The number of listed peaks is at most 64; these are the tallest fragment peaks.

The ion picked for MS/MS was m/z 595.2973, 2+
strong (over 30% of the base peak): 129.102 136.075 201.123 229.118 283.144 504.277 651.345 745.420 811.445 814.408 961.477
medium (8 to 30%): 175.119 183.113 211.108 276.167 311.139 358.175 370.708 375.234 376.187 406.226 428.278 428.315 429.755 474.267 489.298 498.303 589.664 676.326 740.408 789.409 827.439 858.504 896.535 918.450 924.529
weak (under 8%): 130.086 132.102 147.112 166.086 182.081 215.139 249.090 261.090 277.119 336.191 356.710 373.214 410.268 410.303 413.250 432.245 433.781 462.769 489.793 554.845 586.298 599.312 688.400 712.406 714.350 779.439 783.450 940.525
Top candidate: EVFYFEVTR
Probability correct: 0.99
Formula: C57H80N12O16; Error: -1.2 ppm; Protein match: Ras GTPase-activating protein 3 (RASA3, Q14644); Protein positions: 196-204; Neutral mass: 1188.580 Da; Order taken from the database: E1-V2
Fragment annotation: y5 at 651.345 | a2 at 201.123 | y7 at 961.477 | y6 at 814.408 | immonium Y at 136.075 | b2 at 229.118 | y4 at 504.277 | int. FY-CO at 283.144 | y3 at 375.234 | y1 at 175.119 | int. FY at 311.139 | b2-H2O at 211.108 | b3-H2O at 358.175 | y2 at 276.167 | b3 at 376.187 | int. FE at 277.119 | p-H2O^2 at 586.298

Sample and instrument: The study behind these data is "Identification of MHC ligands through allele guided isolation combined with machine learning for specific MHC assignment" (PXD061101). Sample origin: Homo sapiens. Conditions of this sample: strain: LP-1; material: cell line MHC class I immunopeptides; extract: sequential acetonitrile elution (mix). These are peptides measured without any protease digest. The fragmentation method was HCD, and the measurements were made on Q Exactive.